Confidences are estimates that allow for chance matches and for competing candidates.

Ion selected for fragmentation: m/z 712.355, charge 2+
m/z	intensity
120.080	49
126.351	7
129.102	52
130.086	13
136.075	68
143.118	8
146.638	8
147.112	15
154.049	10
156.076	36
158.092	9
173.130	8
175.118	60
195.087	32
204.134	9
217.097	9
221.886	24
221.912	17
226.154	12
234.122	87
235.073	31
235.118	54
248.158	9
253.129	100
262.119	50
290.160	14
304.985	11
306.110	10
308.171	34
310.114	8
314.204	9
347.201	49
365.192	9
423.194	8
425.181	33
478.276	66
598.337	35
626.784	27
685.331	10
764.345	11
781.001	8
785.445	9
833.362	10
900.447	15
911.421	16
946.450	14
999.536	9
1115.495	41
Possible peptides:
  NFYVDGHIPKPH: confident
Chemical formula: C67H94N18O17; Monoisotopic mass: 1422.7044 Da; Bond coverage: 7 of 11; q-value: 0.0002; Order taken from the database: N1-F2, V4-D5, G6-H7, P9-K10
Peak annotations:
- 253.129: y2
- 234.122: a2
- 136.075: immonium Y
- 478.276: y4
- 235.118: y2-H2O
- 262.119: b2
- 120.080: immonium F
- 156.076: y1
- 308.171: GHI internal
- 425.181: b3
- 195.087: GH internal
- 946.450: b8
- 226.154: PK internal
- 833.362: b7
- 999.536: y9
- 785.445: y7
- 310.114: DGH internal

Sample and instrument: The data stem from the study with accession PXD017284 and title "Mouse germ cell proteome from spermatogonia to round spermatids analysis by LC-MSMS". The sample under study is from Mus musculus. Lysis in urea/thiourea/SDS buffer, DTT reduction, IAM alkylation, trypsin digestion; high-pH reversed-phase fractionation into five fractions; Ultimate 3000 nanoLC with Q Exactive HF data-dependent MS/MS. Experimental condition: material: male germ cells; fraction: fraction 3. Proteins were proteolysed with trypsin. The mass spectrometer used was Q Exactive HF, with HCD as the fragmentation method.